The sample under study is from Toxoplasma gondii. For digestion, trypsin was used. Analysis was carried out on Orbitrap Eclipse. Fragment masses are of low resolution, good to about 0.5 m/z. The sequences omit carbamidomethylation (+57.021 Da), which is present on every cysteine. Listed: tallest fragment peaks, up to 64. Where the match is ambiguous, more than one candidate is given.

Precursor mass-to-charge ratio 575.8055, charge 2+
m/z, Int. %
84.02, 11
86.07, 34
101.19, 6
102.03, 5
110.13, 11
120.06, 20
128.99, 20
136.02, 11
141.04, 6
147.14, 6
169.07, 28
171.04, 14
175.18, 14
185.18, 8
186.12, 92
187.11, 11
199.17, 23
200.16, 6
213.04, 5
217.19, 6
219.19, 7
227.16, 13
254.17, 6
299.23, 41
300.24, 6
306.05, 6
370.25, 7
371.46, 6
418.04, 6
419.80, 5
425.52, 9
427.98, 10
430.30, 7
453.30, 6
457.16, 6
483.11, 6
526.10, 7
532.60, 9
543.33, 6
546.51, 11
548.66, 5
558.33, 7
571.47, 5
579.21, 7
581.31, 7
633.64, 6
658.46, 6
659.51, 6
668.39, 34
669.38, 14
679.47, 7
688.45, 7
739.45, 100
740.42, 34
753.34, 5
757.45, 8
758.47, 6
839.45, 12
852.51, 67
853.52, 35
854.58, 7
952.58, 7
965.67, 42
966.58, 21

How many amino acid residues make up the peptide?
The peptide has 10 residues.

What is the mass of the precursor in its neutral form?
1149.596 Da = 2 × (m/z − 1.00728).

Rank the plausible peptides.
* GQLIASQFMR, 99%

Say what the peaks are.
| m/z | ion |
|---|---|
| 86.07 | imm(L/I) |
| 120.06 | imm(F) |
| 169.07 | b2-NH3 |
| 175.18 | y1 |
| 186.12 | b2 |
| 299.23 | b3 |
| 370.25 | y6 2+ |
| 453.30 | y3 |
| 581.31 | y4 |
| 668.39 | y5 |
| 669.38 | y5 isotope |
| 739.45 | y6 |
| 740.42 | y6 isotope |
| 852.51 | y7 |
| 853.52 | y7 isotope |
| 965.67 | y8 |
| 966.58 | y8 isotope |

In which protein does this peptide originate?
Myosin E (TGME49_239560, A0A125YIV9), residues 650 to 659.

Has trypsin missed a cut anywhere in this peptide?
No missed sites.

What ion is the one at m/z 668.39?
m/z 668.39 is labelled y5, which refers to the last 5 residues (SQFMR), charge 1+.